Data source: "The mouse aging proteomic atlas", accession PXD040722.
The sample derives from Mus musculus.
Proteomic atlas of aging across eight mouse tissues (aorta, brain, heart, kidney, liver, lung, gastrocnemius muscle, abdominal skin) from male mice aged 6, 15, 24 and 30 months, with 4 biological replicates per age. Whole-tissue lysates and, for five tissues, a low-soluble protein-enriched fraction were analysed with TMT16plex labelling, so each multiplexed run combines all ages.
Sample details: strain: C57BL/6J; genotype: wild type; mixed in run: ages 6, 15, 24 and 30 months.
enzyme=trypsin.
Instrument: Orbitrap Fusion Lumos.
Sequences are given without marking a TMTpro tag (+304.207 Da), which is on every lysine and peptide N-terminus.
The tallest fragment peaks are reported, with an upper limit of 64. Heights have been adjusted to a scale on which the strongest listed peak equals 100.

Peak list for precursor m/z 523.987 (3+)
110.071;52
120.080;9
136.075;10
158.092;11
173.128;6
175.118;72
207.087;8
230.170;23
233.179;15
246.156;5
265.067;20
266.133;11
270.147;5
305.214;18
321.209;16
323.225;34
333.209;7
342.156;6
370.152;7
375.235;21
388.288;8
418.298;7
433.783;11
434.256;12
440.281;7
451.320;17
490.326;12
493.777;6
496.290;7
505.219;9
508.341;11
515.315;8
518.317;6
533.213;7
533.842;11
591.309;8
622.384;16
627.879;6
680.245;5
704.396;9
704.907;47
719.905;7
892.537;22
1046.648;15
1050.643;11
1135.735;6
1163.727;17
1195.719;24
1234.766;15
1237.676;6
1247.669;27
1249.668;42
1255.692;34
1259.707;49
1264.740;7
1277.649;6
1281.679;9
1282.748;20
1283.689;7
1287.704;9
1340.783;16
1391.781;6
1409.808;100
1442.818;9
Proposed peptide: EKLSESLR
ID confidence: near certain, 99%
PTMs: only the fixed ones; Calculated mass: 1568.9383 Da; Intensity explained: 22%; Backbone bonds with an ion: 7 of 7; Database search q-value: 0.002; Protein match: Utrophin (Utrn, E9Q6R7); Position in protein: 2158-2165; Protein's organism: Mus musculus; Neutral mass: 1568.939 Da
Peaks accounted for: 158.092 -> y1-NH3, 175.118 -> y1, 305.214 -> intact tag, 375.235 -> y3, 433.783 -> b2^2, 434.256 -> b1, 490.326 -> b3^2, 533.842 -> b4^2, 591.309 -> y5, 704.396 -> y6, 1195.719 -> b5, 1264.740 -> b6-H2O, 1282.748 -> b6